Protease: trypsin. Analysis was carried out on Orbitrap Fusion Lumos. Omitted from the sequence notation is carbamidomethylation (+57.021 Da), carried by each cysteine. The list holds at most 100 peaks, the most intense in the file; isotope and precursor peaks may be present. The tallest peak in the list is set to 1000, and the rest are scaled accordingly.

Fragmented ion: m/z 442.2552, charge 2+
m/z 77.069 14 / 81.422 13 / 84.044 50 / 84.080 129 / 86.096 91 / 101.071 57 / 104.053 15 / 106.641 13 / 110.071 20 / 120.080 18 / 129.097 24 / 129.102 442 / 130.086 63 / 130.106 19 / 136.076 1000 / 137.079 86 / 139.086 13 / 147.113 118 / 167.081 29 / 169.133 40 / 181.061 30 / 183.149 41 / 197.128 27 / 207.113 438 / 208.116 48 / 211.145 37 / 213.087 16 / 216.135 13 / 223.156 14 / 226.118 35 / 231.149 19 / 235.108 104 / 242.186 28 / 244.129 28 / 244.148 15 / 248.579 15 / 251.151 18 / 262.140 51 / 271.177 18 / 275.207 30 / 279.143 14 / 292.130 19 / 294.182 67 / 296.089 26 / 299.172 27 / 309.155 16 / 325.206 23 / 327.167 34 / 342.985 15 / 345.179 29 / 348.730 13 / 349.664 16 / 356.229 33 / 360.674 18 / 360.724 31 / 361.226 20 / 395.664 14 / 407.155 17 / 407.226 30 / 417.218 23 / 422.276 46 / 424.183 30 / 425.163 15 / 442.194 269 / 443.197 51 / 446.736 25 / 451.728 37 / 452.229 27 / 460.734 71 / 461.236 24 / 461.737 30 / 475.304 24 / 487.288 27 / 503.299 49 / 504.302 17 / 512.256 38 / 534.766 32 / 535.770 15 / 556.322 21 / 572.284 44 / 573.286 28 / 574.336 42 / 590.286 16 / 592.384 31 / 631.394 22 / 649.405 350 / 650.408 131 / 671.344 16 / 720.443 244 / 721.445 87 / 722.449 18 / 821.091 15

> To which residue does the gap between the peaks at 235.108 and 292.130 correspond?
The spacing comes out at 57.022. That corresponds to glycine (G), residue mass 57.021.

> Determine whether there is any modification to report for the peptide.
No.

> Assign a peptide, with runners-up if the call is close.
{"YAGGLKFK": "almost certain"}

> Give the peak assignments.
[(84.080, "imm. K-17"), (86.096, "imm. L/I"), (120.080, "imm. F"), (129.102, "y1-18"), (130.086, "y1-17"), (130.106, "y1-18 M+1"), (136.076, "imm. Y"), (137.079, "imm. Y M+1"), (147.113, "y1"), (207.113, "a2"), (208.116, "a2 M+1"), (235.108, "b2"), (242.186, "internal-LK"), (292.130, "b3"), (294.182, "y2"), (299.172, "internal-AGGL"), (325.206, "y6^2+"), (356.229, "internal-GGLK"), (360.724, "y7^2+"), (361.226, "y7^2+ M+1"), (422.276, "y3"), (592.384, "y5"), (649.405, "y6"), (650.408, "y6 M+1"), (720.443, "y7"), (721.445, "y7 M+1"), (722.449, "y7 M+2")]

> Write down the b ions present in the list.
b2 and b3.

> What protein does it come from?
Type IX secretion system protein PorV domain-containing protein (CTI16_01665, A0AAJ3RIH1), residues 109 to 116; the same sequence is also encoded elsewhere (other genes: 9).

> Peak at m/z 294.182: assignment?
For m/z 294.182, the assignment is y2: the last 2 residues (FK), charge 1+.

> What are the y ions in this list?
y1, y2, y3, y5, y6 and y7.